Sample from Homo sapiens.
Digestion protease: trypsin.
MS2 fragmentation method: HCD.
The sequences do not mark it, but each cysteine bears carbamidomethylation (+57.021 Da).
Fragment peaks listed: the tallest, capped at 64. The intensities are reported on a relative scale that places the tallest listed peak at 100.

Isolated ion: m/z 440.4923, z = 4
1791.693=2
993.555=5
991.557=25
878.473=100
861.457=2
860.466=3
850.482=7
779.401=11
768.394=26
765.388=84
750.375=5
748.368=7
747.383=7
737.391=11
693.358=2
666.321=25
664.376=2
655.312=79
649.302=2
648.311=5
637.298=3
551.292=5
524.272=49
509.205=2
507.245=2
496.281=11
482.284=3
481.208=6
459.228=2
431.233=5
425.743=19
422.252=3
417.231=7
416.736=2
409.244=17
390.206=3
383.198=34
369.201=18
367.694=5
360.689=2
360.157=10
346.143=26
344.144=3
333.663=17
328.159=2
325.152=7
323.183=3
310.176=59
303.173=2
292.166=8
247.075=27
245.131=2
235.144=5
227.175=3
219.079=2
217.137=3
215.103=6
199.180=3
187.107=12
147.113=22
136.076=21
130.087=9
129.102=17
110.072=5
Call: KGHVEDVLLIMDVYK
Match confidence: firm
Cleavages seen: 12 of 14; Source protein: Leucine-zipper-like transcriptional regulator 1 (LZTR1, Q8N653); Protein positions: 538-552; Species: Homo sapiens; Residues whose order the peaks leave open: K1-H3
Peaks accounted for:
| m/z | ion |
|---|---|
| 110.07 | Imm-H |
| 129.10 | y1-H2O |
| 130.09 | y1-NH3 |
| 136.08 | Imm-Y |
| 147.11 | y1 |
| 187.11 | internal DV-CO |
| 199.18 | internal LL-CO |
| 215.10 | internal DV |
| 217.14 | internal IM-CO |
| 219.08 | internal MD-CO |
| 227.18 | internal LL |
| 245.13 | internal IM |
| 247.08 | internal MD |
| 292.17 | y2-H2O |
| 310.18 | y2 |
| 323.18 | b3 |
| 325.15 | b6-NH3++ |
| 328.16 | y5++ |
| 333.66 | b6++ |
| 344.14 | internal VED |
| 346.14 | internal MDV |
| 360.16 | internal IMD |
| 383.20 | b7++ |
| 409.24 | y3 |
| 422.25 | b4 |
| 459.23 | internal IMDV |
| 496.28 | b9++ |
| 507.25 | y4-NH3 |
| 509.21 | internal MDVY |
| 524.27 | y4 |
| 551.29 | b5 |
| 637.30 | y5-H2O |
| 648.31 | b6-H2O |
| 655.31 | y5 |
| 666.32 | b6 |
| 737.39 | a7 |
| 747.38 | b7-H2O |
| 748.37 | b7-NH3 |
| 765.39 | b7 |
| 768.39 | y6 |
| 850.48 | a8 |
| 860.47 | b8-H2O |
| 878.47 | b8 |
| 991.56 | b9 |